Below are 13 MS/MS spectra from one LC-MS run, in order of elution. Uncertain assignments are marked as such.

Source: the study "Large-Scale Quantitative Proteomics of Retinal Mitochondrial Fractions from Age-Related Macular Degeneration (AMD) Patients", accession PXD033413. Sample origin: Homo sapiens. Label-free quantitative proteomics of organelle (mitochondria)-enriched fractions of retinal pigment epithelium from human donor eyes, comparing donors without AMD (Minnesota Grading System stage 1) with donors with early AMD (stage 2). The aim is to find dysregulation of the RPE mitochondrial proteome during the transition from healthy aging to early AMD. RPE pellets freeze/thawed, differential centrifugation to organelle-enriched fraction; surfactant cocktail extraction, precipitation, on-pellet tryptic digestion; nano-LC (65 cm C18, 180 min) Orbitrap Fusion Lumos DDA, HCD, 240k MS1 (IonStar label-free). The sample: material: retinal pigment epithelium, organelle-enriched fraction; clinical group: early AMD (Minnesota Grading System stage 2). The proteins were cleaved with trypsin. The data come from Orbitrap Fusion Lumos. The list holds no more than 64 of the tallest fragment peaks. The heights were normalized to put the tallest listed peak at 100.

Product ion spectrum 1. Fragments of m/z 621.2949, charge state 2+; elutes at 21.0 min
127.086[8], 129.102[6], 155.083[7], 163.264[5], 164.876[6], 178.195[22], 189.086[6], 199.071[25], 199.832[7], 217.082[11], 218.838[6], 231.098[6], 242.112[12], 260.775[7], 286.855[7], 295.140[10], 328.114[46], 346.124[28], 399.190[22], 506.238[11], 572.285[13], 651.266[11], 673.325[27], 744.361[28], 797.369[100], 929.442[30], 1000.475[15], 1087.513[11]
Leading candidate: GPSAGQATGPGEGR (0.90)
Modifications: none | Protein match: Phosphatidylserine synthase 2 (PTDSS2, Q9BVG9)
Fragment ions: 127.09 = a(2)+, 155.08 = b(2)+, 242.11 = b(3)+, 295.14 = b(4)-H2O+, 572.29 = y(6)+, 673.33 = y(7)+, 744.36 = y(8)+, 929.44 = y(10)+, 1000.48 = y(11)+, 1087.51 = y(12)+

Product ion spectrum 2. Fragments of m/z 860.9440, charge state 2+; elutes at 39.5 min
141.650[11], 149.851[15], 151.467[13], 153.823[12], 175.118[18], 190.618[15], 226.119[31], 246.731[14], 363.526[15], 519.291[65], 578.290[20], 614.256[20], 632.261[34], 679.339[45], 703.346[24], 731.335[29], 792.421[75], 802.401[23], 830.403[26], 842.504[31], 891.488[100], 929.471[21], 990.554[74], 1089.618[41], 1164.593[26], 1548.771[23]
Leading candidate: YGAD[Dehydrated]KDVVVLTSSQTR (0.20); YGADKD[Dehydrated]VVVLTSSQTR (0.20); anything else (0.60)
Fragment ions (best match): 175.12 = y(1)+, 226.12 = int(D[Dehydrated]K), 578.29 = y(5)+, 614.26 = b(6)-H2O+, 632.26 = b(6)+, 679.34 = y(6)+, 731.34 = b(7)+, 792.42 = y(7)+, 830.40 = b(8)+, 891.49 = y(8)+, 929.47 = b(9)+, 990.55 = y(9)+, 1089.62 = y(10)+

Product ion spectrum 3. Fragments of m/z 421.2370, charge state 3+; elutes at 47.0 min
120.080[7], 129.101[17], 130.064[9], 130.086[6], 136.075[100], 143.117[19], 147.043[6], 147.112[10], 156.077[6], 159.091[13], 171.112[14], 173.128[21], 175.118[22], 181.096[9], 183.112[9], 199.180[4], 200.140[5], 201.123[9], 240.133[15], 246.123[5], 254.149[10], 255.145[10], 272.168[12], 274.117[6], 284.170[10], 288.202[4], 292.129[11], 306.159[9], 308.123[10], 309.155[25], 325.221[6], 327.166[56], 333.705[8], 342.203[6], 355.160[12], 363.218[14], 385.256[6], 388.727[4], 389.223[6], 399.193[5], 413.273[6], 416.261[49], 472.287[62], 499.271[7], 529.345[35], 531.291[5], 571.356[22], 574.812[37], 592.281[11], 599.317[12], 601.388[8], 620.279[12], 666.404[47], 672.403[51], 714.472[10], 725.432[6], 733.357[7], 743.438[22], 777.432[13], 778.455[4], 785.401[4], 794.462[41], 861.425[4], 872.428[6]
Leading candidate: ISD[Dehydrated]GIQHLGALR (0.85); anything else (0.15)
Modifications: dehydration on D3 | Protein match: Sodium- and chloride-dependent GABA transporter 2 (SLC6A13, Q9NSD5)
Fragment ions: 173.13 = a(2)+, 175.12 = y(1)+, 183.11 = b(2)-H2O+, 201.12 = b(2)+, 288.20 = y(2)+, 327.17 = a(4)+, 333.71 = y(6)++, 355.16 = b(4)+, 389.22 = y(7)-NH3++, 416.26 = y(4)+, 529.35 = y(5)+, 531.29 = y(10)++, 574.81 = y(11)++, 666.40 = y(6)+, 733.36 = b(7)+, 777.43 = y(7)-NH3+, 794.46 = y(7)+

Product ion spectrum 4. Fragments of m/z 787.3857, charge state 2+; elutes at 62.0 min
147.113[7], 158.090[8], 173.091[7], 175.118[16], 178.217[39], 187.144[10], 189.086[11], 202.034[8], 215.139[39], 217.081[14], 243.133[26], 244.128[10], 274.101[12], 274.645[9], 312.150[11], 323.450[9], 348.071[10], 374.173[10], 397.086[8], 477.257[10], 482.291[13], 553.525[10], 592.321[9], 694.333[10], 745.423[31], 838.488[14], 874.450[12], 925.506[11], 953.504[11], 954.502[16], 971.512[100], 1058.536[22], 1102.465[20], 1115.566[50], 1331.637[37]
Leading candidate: LESEGSPETLT[Formyl]NLR (0.45); LESEGSPET[Formyl]LTNLR (0.45); anything else (0.10)
Protein match: Very-long-chain (3R)-3-hydroxyacyl-CoA dehydratase 3 (HACD3, Q9P035)
Fragment ions (best match): 158.09 = y(1)-NH3+, 175.12 = y(1)+, 189.09 = int(ES-CO), 215.14 = a(2)+, 217.08 = int(ES), 243.13 = b(2)+, 274.10 = int(SEG), 312.15 = b(3)-H2O+, 477.26 = y(8)-H2O++, 745.42 = y(6)+, 953.50 = y(8)-H2O+, 971.51 = y(8)+, 1058.54 = y(9)+, 1115.57 = y(10)+, 1331.64 = y(12)+

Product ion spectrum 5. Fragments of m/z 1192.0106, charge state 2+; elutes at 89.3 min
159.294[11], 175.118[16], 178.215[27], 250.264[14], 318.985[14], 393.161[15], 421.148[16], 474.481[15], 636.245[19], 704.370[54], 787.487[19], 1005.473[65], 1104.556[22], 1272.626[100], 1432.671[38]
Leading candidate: EWPYC[Carbamidomethyl]SQC[Carbamidomethyl]PAVWN[Deamidated]GSGAVSAR (0.90)
Modifications: carbamidomethylation on C5, carbamidomethylation on C8 and deamidation on N13 | Protein match: Syntaxin-binding protein 3 (STXBP3, O00186)
Fragment ions: 175.12 = y(1)+, 636.25 = int(PYC[Carbamidomethyl]SQ), 704.37 = y(8)+, 1005.47 = y(10)+, 1104.56 = y(11)+, 1272.63 = y(13)+, 1432.67 = y(14)+

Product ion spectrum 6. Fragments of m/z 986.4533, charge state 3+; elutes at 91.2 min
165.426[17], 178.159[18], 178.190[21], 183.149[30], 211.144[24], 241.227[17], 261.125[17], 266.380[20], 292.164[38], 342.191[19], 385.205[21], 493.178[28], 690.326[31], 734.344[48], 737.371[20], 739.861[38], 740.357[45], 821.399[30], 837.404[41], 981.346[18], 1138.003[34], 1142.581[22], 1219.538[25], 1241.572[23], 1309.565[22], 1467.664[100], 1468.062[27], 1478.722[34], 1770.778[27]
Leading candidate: YKVEYPIMYSTDPEN[Ammonia-loss]GHIFNC[Carbamidomethyl]IQR (0.35); anything else (0.65)
Fragment ions: 183.15 = int(PI-CO), 211.14 = int(PI), 292.16 = b(2)+, 690.33 = y(5)+, 734.34 = y(12)++, 837.40 = y(6)+, 1138.00 = y(19)++, 1219.54 = y(20)++, 1241.57 = y(10)+, 1467.66 = y(12)+, 1770.78 = y(15)+

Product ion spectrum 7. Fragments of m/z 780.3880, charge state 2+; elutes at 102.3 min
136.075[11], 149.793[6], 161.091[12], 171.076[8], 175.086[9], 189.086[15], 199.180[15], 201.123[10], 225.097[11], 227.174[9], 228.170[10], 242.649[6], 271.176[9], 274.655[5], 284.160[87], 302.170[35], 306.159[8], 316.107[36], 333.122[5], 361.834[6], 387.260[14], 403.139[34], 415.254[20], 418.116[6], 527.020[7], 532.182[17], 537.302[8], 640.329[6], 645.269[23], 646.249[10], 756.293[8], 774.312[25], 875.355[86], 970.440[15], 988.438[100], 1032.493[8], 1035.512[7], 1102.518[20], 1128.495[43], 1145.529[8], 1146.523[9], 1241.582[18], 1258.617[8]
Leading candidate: TSLLRLTELESHC[Carbamidomethyl] via the M+1 peak (0.90)
Modifications: carbamidomethylation on C13 | Protein match: Sodium- and chloride-dependent GABA transporter 2 (SLC6A13, Q9NSD5)
Fragment ions: 161.09 = a(2)+, 171.08 = b(2)-H2O+, 189.09 = b(2)+, 199.18 = int(LL-CO), 201.12 = int(SL), 225.10 = int(SH), 227.17 = int(LL), 284.16 = b(3)-H2O+, 302.17 = b(3)+, 316.11 = y(2)+, 387.26 = a(4)+, 403.14 = y(3)+, 415.25 = b(4)+, 532.18 = y(4)+, 645.27 = y(5)+, 756.29 = y(6)-H2O+, 774.31 = y(6)+, 875.36 = y(7)+, 988.44 = y(8)+

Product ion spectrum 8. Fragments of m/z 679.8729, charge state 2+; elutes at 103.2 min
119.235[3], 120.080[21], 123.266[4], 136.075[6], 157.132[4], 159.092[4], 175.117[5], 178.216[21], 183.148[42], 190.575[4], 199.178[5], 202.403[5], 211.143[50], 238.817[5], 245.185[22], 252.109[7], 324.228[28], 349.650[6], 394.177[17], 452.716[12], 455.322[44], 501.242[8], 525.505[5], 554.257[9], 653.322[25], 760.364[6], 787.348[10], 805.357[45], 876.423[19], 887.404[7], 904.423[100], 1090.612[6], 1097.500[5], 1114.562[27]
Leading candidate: HNPGGPSSAVPLLL (0.90)
Modifications: none | Protein match: Retinol-binding protein 3 (RBP3, P10745)
Fragment ions: 183.15 = int(PL-CO), 211.14 = int(PL), 245.19 = y(2)+, 252.11 = b(2)+, 324.23 = int(PLL), 394.18 = b(9)-H2O++, 452.72 = b(10)++, 455.32 = y(4)+, 501.24 = b(11)++, 787.35 = b(9)-H2O+, 805.36 = b(9)+, 887.40 = b(10)-NH3+, 904.42 = b(10)+, 1114.56 = b(12)+

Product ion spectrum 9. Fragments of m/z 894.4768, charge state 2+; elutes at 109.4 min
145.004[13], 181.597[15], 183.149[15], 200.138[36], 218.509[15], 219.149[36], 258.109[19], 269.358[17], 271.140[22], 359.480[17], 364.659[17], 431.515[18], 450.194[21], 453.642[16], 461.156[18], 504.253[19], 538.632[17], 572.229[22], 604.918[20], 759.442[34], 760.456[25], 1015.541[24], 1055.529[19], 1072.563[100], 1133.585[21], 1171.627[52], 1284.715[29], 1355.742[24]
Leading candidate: FVGEALVGNEAVDQLVK (0.90)
Modifications: none | Protein match: Signal recognition particle receptor subunit alpha (SRPRA, P08240)
Fragment ions: 219.15 = a(2)+, 258.11 = int(GEA), 271.14 = int(VGN), 1015.54 = y(9)+, 1055.53 = y(10)-NH3+, 1072.56 = y(10)+, 1171.63 = y(11)+, 1284.72 = y(12)+, 1355.74 = y(13)+

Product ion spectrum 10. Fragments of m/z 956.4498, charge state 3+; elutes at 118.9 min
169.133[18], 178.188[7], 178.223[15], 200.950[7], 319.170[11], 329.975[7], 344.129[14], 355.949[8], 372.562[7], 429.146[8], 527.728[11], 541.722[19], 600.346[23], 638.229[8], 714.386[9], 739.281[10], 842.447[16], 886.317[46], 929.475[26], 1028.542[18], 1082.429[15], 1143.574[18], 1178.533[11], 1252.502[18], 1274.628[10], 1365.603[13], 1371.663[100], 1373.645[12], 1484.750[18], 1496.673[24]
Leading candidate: C[Carbamidomethyl]Q[Ammonia-loss]THQTM[Oxidation]PVTSILPMDVSQNPLASGR (0.35); C[Carbamidomethyl]QTHQ[Ammonia-loss]TM[Oxidation]PVTSILPMDVSQNPLASGR (0.35); anything else (0.30)
Fragment ions (best match): 319.17 = y(3)+, 344.13 = int(PMD), 541.72 = b(9)++, 600.35 = y(6)+, 638.23 = b(5)+, 714.39 = y(7)+, 739.28 = b(6)+, 842.45 = y(8)+, 886.32 = b(7)+, 929.48 = y(9)+, 1028.54 = y(10)+, 1082.43 = b(9)+, 1143.57 = y(11)+, 1252.50 = b(11)-H2O+, 1274.63 = y(12)+, 1365.60 = b(12)-H2O+, 1371.66 = y(13)+, 1484.75 = y(14)+, 1496.67 = b(13)+

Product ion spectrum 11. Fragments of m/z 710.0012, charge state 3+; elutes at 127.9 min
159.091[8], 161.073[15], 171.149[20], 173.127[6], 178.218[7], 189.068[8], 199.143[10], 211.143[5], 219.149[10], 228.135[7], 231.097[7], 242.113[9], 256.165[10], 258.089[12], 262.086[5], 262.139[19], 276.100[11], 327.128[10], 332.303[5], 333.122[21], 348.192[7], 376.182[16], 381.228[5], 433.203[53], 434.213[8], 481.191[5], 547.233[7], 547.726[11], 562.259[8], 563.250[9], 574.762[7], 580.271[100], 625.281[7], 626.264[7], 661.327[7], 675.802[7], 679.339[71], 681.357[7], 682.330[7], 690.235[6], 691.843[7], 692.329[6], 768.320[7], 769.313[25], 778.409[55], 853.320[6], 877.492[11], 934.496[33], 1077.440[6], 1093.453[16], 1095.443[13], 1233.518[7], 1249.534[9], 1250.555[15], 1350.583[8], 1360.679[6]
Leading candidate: GMSLNLEPDNVGVVVFGNDK and an aluminium ion in place of three protons (+23.958 Da), position not fixed by the fragments (0.90)
Protein match: ATP synthase F(1) complex subunit alpha, mitochondrial (ATP5F1A, P25705)
Fragment ions: 161.07 = a(2)+, 171.15 = int(VV-CO), 189.07 = b(2)+, 199.14 = int(VV), 228.14 = int(LN), 256.17 = int(VGV), 258.09 = b(3)-H2O+, 262.14 = y(2)+, 276.10 = b(3)+, 327.13 = int(PDN), 376.18 = y(3)+, 433.20 = y(4)+, 562.26 = y(5)-H2O+, 563.25 = y(5)-NH3+, 580.27 = y(5)+, 661.33 = y(6)-H2O+, 679.34 = y(6)+, 769.31 = b(7)+, 778.41 = y(7)+, 934.50 = y(9)+, 1095.44 = b(10)+, 1233.52 = b(12)-H2O+, 1350.58 = b(13)+

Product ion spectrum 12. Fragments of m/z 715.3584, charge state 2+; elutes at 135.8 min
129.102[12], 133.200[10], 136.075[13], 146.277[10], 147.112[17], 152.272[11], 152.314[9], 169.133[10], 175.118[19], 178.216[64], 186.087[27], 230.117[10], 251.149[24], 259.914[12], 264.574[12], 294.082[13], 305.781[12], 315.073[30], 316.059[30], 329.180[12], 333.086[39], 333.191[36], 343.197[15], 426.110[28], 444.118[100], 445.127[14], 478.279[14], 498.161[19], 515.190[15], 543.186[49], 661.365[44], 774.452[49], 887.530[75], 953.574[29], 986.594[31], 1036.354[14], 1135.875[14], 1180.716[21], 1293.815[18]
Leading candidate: C[Pyro-carbamidomethyl]DGQVLLTQVWK (0.70); anything else (0.30)
Fragment ions: 129.10 = y(1)-H2O+, 147.11 = y(1)+, 186.09 = int(GQ), 316.06 = b(3)+, 329.18 = int(TQV), 333.19 = y(2)+, 343.20 = int(LTQ), 426.11 = b(4)-H2O+, 444.12 = b(4)+, 515.19 = a(5)+, 543.19 = b(5)+, 661.37 = y(5)+, 774.45 = y(6)+, 887.53 = y(7)+, 986.59 = y(8)+

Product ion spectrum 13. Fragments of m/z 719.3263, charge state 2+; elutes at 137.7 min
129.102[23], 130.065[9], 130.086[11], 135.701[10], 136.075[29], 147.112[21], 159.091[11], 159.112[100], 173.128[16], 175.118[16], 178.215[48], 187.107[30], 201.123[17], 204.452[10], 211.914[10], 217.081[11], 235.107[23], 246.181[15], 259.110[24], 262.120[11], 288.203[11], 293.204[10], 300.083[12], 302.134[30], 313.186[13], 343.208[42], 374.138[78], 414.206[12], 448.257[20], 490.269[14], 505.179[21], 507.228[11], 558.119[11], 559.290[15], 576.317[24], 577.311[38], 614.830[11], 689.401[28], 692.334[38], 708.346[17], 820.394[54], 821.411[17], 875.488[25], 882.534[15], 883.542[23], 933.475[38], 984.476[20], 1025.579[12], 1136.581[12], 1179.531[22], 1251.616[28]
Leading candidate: [Formyl]-MVDMLQDSFPAR (0.85); anything else (0.15)
Modifications: formylation on the N-terminus | Protein match: Retinaldehyde-binding protein 1 (RLBP1, P12271)
Fragment ions: 175.12 = y(1)+, 259.11 = b(2)+, 343.21 = y(3)+, 374.14 = b(3)+, 490.27 = y(4)+, 505.18 = b(4)+, 559.29 = y(5)-H2O+, 577.31 = y(5)+, 692.33 = y(6)+, 820.39 = y(7)+, 933.48 = y(8)+, 1179.53 = y(10)+